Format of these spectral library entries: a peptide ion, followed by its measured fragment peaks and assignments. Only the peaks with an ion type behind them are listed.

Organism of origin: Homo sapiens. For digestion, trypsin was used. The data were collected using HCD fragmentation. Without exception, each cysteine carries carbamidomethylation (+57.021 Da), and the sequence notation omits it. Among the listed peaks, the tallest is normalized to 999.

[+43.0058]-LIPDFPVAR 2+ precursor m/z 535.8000
120.080 123 immonium F
129.102 315 a1
157.097 410 b1
158.091 14 y1-NH3
169.133 53 internal PV-CO
175.118 148 y1
185.091 110 internal PD-CO
197.128 36 internal PV
213.086 297 internal PD
221.641 11 y4²⁺
229.129 19 y2-NH3
242.186 33 a2
246.155 30 y2
268.165 23 internal PVA
270.182 46 b2
295.175 21 y5²⁺
345.224 43 y3
360.154 88 internal PDF
392.210 17 y7-H2O²⁺
401.214 258 y7²⁺
425.248 70 y4-NH3
442.275 393 y4
572.322 35 y5-NH3
589.343 999 y5
704.368 272 y6
784.393 38 y7-NH3
801.421 939 y7
Est. probability: 99%

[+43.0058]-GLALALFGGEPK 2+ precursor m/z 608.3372
120.080 58 immonium F
129.102 74 y1-H2O
130.086 27 y1-NH3
147.112 70 y1
157.133 57 internal LA-CO
185.128 67 internal LA
186.123 95 a2
214.117 808 b2
226.154 104 y2-H2O
244.164 531 y2
256.164 58 internal ALA
257.160 45 a3
285.154 999 b3
298.211 24 internal LAL
355.195 88 y3-H2O
373.205 22 y3
391.158 52 internal FGGE
398.237 473 b4
430.228 71 y4
469.275 343 b5
487.249 268 y5
582.359 56 b6
634.316 368 y6
747.399 330 y7
818.436 569 y8
931.520 276 y9
1002.558 104 y10
Est. probability: 99%

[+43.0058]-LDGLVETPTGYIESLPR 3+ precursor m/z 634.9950
129.102 518 a1
136.075 265 immonium Y
157.097 397 b1
171.112 112 internal GL
173.128 53 internal SL-CO
175.118 273 y1
199.107 100 internal TP
201.123 229 internal SL
215.138 123 internal IE-CO
228.133 87 y4-NH3²⁺
229.117 276 internal VE
243.133 88 internal IE
255.144 155 y2-NH3
272.123 469 b2
272.170 273 y2
286.138 360 internal DGL
329.144 999 b3
385.209 52 internal DGLV
385.255 85 y3
442.229 256 b4
472.284 404 y4
566.803 178 y10²⁺
583.314 90 y5-H2O
601.328 730 y5
617.326 160 y11²⁺
714.411 396 y6
877.478 114 y7
934.492 411 y8
1035.542 218 y9
1132.600 508 y10
1233.634 96 y11
Est. probability: 99%

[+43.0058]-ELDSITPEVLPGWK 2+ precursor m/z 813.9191
129.102 67 y1-H2O
130.086 32 y1-NH3
145.060 82 a1
147.112 56 y1
155.081 33 internal PG
159.091 66 immonium W
173.055 425 b1
173.128 34 internal SI-CO
197.128 51 internal IT-H2O
199.107 36 internal TP
201.123 80 internal SI
203.065 47 internal DS
215.139 68 internal IT
227.102 62 internal PE
229.117 82 internal LD
258.143 32 a2
286.138 167 b2
298.138 285 internal LDS-H2O
302.171 57 internal SIT
316.149 144 internal LDS
326.169 88 internal PEV
333.191 62 y2
341.158 86 internal PGW
342.201 35 internal EVL
390.212 45 y3
401.165 156 b3
417.196 41 internal DSIT
439.255 58 internal PEVL
463.259 31 y8²⁺
469.255 43 y4-H2O
470.186 309 b4-H2O
487.265 999 y4
488.197 126 b4
583.269 119 b5-H2O
600.347 164 y5
699.417 60 y6
828.457 34 y7
925.511 543 y8
1026.558 383 y9
1139.649 68 y10
1226.681 65 y11
1341.688 41 y12
Est. probability: 99%

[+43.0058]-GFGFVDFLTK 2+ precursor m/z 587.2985
120.080 999 immonium F
129.102 159 y1-H2O
130.086 36 y1-NH3
147.112 99 y1
177.102 203 internal FG-CO
205.097 156 internal FG
220.107 33 a2
230.149 47 y2-H2O
235.107 30 internal DF-CO
248.102 279 b2
248.159 177 y2
261.158 16 internal FL
263.101 34 internal DF
305.123 292 b3
361.243 131 y3
362.169 98 internal FVD
376.186 42 internal DFL
419.190 33 internal GFVD
452.190 47 b4
477.232 18 internal DFLT
508.312 151 y4
509.238 17 internal FVDF
606.308 17 y5-NH3
623.338 199 y5
704.388 49 y6-H2O
722.404 273 y6
869.471 141 y7
926.494 346 y8
Est. probability: 99%